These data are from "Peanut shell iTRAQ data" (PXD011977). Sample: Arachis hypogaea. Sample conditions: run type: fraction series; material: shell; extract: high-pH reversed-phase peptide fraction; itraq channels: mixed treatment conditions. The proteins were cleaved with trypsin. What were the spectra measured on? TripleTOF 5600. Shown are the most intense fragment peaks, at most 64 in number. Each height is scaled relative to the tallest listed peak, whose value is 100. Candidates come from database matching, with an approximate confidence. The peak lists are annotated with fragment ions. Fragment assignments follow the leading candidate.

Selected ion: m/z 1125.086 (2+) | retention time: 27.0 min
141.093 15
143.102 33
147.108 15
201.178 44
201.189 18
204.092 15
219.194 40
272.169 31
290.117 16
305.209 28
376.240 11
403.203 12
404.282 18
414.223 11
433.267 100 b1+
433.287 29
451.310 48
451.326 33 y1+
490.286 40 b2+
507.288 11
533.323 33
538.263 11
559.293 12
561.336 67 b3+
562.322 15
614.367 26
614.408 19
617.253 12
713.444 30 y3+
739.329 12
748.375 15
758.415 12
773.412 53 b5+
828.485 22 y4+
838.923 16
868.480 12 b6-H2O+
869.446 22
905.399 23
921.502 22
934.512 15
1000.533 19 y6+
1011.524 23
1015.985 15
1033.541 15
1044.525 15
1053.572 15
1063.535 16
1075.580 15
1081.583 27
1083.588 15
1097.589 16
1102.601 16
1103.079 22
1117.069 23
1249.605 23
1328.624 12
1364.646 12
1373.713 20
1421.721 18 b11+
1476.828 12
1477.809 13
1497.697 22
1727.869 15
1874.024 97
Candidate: (itraq8)-QGAPDLSEFGDDVYK(itraq8)
ID confidence: very strong
Mods: an iTRAQ 8-plex tag on the N-terminus and an iTRAQ 8-plex tag on K15 | Formula: C86[13C]14H153N23[15N]2O33 | Calculated monoisotopic mass: 2248.1473 Da | Matched intensity: 26% | Bonds covered: 8 of 14 | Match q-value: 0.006